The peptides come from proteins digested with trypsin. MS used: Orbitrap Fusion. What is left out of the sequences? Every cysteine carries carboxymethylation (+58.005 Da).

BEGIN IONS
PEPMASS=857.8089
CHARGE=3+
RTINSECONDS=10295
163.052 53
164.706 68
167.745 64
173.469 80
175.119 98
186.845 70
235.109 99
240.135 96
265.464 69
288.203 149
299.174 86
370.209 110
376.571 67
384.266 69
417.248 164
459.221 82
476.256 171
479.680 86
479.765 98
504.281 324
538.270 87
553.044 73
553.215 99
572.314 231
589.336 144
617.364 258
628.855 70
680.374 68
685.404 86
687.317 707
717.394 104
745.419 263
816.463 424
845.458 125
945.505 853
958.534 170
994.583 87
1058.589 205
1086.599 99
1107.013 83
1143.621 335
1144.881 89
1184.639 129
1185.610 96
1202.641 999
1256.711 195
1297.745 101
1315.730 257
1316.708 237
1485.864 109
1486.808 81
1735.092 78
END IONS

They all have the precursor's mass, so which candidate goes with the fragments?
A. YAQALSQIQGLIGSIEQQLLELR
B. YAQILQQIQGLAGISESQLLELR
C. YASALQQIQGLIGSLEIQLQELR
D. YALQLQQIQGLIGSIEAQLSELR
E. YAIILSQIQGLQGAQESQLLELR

Candidate D: YALQLQQIQGLIGSIEAQLSELR. b and y ion matches: 4 for A, 13 for B, 4 for C, 20 for D and 4 for E.

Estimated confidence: almost certain, 99%
What each peak is: 1202.641: y11, 945.505: y8, 816.463: y7, 1143.621: b10, 504.281: y4, 745.419: y6, 617.364: y5, 1315.730: y12, 572.314: b5-NH3, 1058.589: y9, 1256.711: b11, 476.256: b4, 958.534: b8, 417.248: y3, 288.203: y2, 589.336: b5, 1184.639: y11-H2O, 845.458: b7, 370.209: int. QLQ, 717.394: b6, 1086.599: b9, 235.109: b2, 175.119: y1, 1185.610: y11-NH3, 299.174: int. IQG, 459.221: b4-NH3